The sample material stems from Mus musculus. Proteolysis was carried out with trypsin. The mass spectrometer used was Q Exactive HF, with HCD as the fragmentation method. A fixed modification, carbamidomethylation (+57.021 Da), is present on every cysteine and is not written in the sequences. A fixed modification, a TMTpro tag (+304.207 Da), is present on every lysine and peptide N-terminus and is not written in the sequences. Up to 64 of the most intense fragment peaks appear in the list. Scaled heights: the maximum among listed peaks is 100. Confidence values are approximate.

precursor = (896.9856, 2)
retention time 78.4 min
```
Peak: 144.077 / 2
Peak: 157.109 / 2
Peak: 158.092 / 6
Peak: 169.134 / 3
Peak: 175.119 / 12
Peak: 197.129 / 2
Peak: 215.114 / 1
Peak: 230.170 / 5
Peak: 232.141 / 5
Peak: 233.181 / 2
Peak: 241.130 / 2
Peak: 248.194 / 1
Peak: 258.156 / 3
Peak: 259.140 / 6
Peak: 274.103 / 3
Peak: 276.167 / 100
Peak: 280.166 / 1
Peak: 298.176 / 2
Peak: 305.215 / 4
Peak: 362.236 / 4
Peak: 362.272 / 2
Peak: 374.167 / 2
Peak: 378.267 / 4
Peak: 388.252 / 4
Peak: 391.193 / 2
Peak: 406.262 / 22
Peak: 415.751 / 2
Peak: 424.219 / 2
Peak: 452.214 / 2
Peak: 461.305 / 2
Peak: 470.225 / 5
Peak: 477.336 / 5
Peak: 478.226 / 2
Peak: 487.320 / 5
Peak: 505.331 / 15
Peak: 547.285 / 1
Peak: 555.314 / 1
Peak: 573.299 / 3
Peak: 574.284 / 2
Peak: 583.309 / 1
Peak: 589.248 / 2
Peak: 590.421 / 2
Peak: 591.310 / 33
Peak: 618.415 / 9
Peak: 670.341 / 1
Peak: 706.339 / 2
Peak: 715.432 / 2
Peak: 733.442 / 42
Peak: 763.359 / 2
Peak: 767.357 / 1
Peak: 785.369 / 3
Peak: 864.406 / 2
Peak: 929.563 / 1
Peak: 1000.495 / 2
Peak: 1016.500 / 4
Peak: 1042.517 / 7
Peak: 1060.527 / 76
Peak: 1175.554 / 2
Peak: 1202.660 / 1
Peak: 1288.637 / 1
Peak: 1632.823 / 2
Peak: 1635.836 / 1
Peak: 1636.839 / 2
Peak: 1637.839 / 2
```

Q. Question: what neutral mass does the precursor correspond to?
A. Take the m/z, subtract 1.00728, multiply what remains by 2, and you get 1791.957 Da.

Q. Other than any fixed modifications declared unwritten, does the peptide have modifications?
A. None to report.

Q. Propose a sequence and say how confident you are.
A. TVLDPVTGDLSDTR (99%)

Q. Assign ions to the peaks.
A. 157.109 y1-18, 158.092 y1-17, 169.134 internal-PV-28, 175.119 y1, 197.129 internal-PV, 258.156 y2-18, 259.140 y2-17, 274.103 internal-TGD, 276.167 y2, 280.166 internal-PVT-18, 298.176 internal-PVT, 305.215 whole tag, 374.167 y3-17, 378.267 a1, 391.193 y3, 406.262 b1, 470.225 internal-PVTGD, 477.336 a2, 478.226 y4, 487.320 b2-18, 505.331 b2, 573.299 y5-18, 574.284 y5-17, 583.309 internal-PVTGDL, 590.421 a3, 591.310 y5, 618.415 b3, 706.339 y6, 715.432 b4-18, 733.442 b4, 763.359 y7, 864.406 y8, 929.563 b6, 1042.517 y10-18, 1060.527 y10, 1175.554 y11, 1202.660 b9, 1288.637 y12